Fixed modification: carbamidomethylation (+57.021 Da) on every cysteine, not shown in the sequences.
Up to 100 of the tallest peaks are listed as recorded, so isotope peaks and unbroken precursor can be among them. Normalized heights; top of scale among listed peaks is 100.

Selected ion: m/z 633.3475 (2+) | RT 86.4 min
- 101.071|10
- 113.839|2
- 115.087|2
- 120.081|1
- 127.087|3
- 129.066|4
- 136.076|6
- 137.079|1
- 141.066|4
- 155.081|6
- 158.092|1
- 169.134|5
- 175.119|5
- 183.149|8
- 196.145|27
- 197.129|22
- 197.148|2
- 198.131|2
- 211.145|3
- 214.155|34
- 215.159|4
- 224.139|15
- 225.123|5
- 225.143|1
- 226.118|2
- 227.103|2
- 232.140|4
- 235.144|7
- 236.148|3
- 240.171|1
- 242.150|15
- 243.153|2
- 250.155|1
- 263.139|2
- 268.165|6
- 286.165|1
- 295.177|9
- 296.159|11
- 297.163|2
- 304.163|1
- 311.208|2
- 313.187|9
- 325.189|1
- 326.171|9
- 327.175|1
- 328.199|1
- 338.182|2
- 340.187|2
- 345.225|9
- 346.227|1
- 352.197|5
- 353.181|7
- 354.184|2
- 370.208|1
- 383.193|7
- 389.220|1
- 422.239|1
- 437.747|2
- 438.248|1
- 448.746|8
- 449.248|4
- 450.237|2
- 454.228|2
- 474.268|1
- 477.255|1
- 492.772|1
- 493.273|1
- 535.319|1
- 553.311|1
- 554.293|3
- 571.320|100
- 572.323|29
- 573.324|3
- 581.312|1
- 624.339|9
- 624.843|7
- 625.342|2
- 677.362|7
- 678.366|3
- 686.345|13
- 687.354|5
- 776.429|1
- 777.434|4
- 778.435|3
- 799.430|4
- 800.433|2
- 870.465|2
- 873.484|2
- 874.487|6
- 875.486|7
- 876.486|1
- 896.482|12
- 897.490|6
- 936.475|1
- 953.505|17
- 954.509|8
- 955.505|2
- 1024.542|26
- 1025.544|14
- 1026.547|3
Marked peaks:
- 101.07: a1
- 127.09: int GP-CO
- 129.07: int AG
- 155.08: int GP
- 158.09: y1-NH3
- 175.12: y1
- 183.15: int PL-CO
- 211.15: int PL
- 214.16: a2
- 215.16: a2 isotope
- 224.14: b2-H2O
- 225.12: b2-NH3
- 225.14: b2-H2O isotope
- 226.12: int AGP
- 227.10: int PE
- 232.14: y2
- 242.15: b2
- 243.15: b2 isotope
- 268.17: int GPL
- 295.18: b3-H2O
- 296.16: b3-NH3
- 297.16: b3-NH3 isotope
- 313.19: b3
- 326.17: int PLD
- 327.18: int PLD isotope
- 328.20: y3-NH3
- 340.19: int PEL
- 345.23: y3
- 346.23: y3 isotope
- 352.20: b4-H2O
- 353.18: b4-NH3
- 354.18: b4-NH3 isotope
- 370.21: b4
- 383.19: int GPLD
- 448.75: y8 2+
- 449.25: y8 2+ isotope
- 450.24: b5-NH3
- 474.27: y4
- 477.26: y9 2+
- 553.31: y5-H2O
- 554.29: y5-NH3
- 571.32: y5
- 572.32: y5 isotope
- 573.32: y5 2nd isotope
- 624.34: parent-H2O 2+
- 624.84: parent-H2O 2+ isotope
- 625.34: parent-H2O 2+ 2nd isotope
- 677.36: b7-H2O
- 678.37: b7-H2O isotope
- 686.35: y6
- 687.35: y6 isotope
- 799.43: y7
- 800.43: y7 isotope
- 896.48: y8
- 897.49: y8 isotope
- 936.48: y9-NH3
- 953.51: y9
- 954.51: y9 isotope
- 955.51: y9 2nd isotope
- 1024.54: y10
- 1025.54: y10 isotope
- 1026.55: y10 2nd isotope
Candidate: QLAGPLDPELGR
Certainty: 0.99
PTMs: none
Elemental formula: C55H92N16O18
Precursor mass error: +2.3 ppm
Source protein: Nucleoside diphosphate kinase (CHLRE_12g558700v5, A8JGW5)
Protein positions: 325-336
Protein's organism: Chlamydomonas reinhardtii
Neutral mass: 1264.680 Da
Residues the ladder does not order: Q1-L2

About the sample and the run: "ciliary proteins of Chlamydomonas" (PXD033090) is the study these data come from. Sample species: Chlamydomonas reinhardtii. Experimental condition: strain: 21gr (CC-1690, mt+); genotype: wild type; material: cilia. The digestion used trypsin. How were the spectra acquired? On Q Exactive HF, using HCD.